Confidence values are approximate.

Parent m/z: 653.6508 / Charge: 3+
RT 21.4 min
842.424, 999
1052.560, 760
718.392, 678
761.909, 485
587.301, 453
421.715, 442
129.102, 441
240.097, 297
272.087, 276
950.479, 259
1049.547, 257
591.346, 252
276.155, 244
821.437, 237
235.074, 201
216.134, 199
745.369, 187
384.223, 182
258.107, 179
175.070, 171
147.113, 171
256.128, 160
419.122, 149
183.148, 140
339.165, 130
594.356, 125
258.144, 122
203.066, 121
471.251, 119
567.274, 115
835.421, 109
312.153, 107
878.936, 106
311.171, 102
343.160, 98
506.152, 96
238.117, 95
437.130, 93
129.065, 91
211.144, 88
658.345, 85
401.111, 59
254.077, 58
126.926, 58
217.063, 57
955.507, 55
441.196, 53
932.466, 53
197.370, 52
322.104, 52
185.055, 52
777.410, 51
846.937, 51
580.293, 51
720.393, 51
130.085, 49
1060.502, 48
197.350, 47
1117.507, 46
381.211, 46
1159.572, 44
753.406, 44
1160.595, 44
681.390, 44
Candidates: {"DSSM(+15.99)SPASKPLPSAPVDEK": "firm"}
PTMs: oxidation on M4
Chemical formula: C82H135N21O32S
Share of listed intensity explained: 75%
Cleavages seen: 12 of 18
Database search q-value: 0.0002
Residues the ladder does not order: D1-S2, P6-K9, P15-D17
Ions assigned:
842.424, 999 y8
1052.560, 760 y10
718.392, 678 y14++
761.909, 485 y15++
587.301, 453 y5
421.715, 442 y8++
129.102, 441 y1-H2O
240.097, 297 unknown
272.087, 276 b3-H2O
950.479, 259 unknown
1049.547, 257 unknown
591.346, 252 unknown
276.155, 244 y2
821.437, 237 unknown
235.074, 201 internal SM(+15.99)
216.134, 199 internal SK
745.369, 187 y7
384.223, 182 internal PASK
258.107, 179 unknown
175.070, 171 a2
147.113, 171 y1
256.128, 160 internal SPA
419.122, 149 b4-H2O
183.148, 140 internal PL-CO
339.165, 130 unknown
594.356, 125 internal PASKPL
258.144, 122 y2-H2O
203.066, 121 b2
471.251, 119 unknown
567.274, 115 internal PSAPVD
835.421, 109 y16++
312.153, 107 internal PVD
878.936, 106 y17++
311.171, 102 unknown
343.160, 98 internal SPAS
506.152, 96 b5-H2O
238.117, 95 internal SPA-H2O
437.130, 93 b4
129.065, 91 unknown
211.144, 88 internal PL
658.345, 85 y6
401.111, 59 unknown
254.077, 58 unknown
126.926, 58 unknown
217.063, 57 internal SM(+15.99)-H2O
955.507, 55 y9
441.196, 53 internal PVDE
932.466, 53 unknown
197.370, 52 unknown
322.104, 52 internal SSM(+15.99)
185.055, 52 b2-H2O
777.410, 51 unknown
846.937, 51 y17-CH4SO++
580.293, 51 unknown
720.393, 51 unknown
130.085, 49 y1-NH3
1060.502, 48 unknown
197.350, 47 unknown
1117.507, 46 b11
381.211, 46 unknown
1159.572, 44 unknown
753.406, 44 unknown
1160.595, 44 unknown
681.390, 44 unknown
Probably mixed in: EQVETEPIYAK, 2+, precursor 653.83. Ions: b2 258.107, y3 381.211, y5 591.346, y6 720.393, y7 821.437, y8 950.479, y9 1049.547

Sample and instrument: The digesting enzyme was trypsin. The fragments were produced by HCD.